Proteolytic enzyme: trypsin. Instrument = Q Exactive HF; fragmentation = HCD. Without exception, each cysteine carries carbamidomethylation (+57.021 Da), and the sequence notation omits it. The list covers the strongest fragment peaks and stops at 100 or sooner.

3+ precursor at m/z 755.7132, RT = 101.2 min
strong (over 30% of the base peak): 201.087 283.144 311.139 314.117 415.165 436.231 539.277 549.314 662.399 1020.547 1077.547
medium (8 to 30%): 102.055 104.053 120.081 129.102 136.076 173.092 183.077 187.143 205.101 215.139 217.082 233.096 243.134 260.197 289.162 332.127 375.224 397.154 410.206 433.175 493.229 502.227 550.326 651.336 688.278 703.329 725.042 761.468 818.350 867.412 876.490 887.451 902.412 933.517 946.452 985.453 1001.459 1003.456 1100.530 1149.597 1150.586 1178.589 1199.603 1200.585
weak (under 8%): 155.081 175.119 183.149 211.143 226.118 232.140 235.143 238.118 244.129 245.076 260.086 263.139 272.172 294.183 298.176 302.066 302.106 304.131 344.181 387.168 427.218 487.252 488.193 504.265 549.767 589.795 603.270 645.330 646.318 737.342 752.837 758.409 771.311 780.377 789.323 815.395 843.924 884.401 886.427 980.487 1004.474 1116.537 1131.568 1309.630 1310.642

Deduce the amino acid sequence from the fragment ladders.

For the precursor at m/z 755.7132 in charge state 3+, the neutral mass is 2264.118 Da.

In the y series, reading runs from the C-terminus and begins at water plus a proton (19.018):
y1 175.119: +156.101 = R
y2 232.140: +57.021 = G
y3 289.162: +57.022 = G
y4 436.231: +147.069 = F
y5 549.314: +113.083 = L/I
y6 662.399: +113.085 = L/I
y7 761.468: +99.069 = V
y8 876.490: +115.022 = D
y9 933.517: +57.027 = G
y10 1020.547: +87.030 = S
y11 1149.597: +129.050 = E
MH+ exceeds the last y ion by 1115.53, corresponding to unidentified residues

We read the b series from the N-terminus, starting from a proton (1.007):
b2 245.076: +244.069 = possibly D + E, or M(+15.99) + P (order not shown)
b4 488.193: +243.117 = possibly D + K, or G + W, or R + S (order not shown)
b6 688.278: +200.085 = possibly A + E (order not shown)
b7 789.323: +101.045 = T
b8 902.412: +113.089 = L/I
b9 1003.456: +101.044 = T
b10 1116.537: +113.081 = L/I

So far the sequence reads (244.069 Da)(243.117 Da)(200.085 Da)TLTLESGDVLLFGGR, with masses in place of the unread parts. Each L may be isoleucine.

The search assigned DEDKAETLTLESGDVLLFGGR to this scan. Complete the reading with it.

DE accounts for the 244.069 gap (calc. 244.070).
DK accounts for the 243.117 gap (calc. 243.122).
AE accounts for the 200.085 gap (calc. 200.080).
Peptide mass: 2264.117 Da (calculated).

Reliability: very strong, 99%
Peak annotations: imm(E) 102.055, imm(F) 120.081, y1 175.119, a2 217.082, y2 232.140, b2 245.076, internal SGD 260.086, y3 289.162, internal ETL 344.181, y4 436.231, b4 488.193, b9-H2O++ 493.229, b9++ 502.227, y5 549.314, b10-H2O++ 549.767, y6 662.399, b6 688.278, b14++ 752.837, y7 761.468, b7-H2O 771.311, b7 789.323, y8 876.490, b8-H2O 884.401, b8 902.412, y9 933.517, b18-NH3++ 980.487, b9-H2O 985.453, b9 1003.456, y10 1020.547, b10 1116.537, y11-H2O 1131.568, y11 1149.597
Probable co-eluting peptide: YFVVDAFTDSAFK (2+), giving y2 294.183, b2 311.139, b3 410.206, y7 815.395, y8 886.427, y9 1001.459, y10 1100.530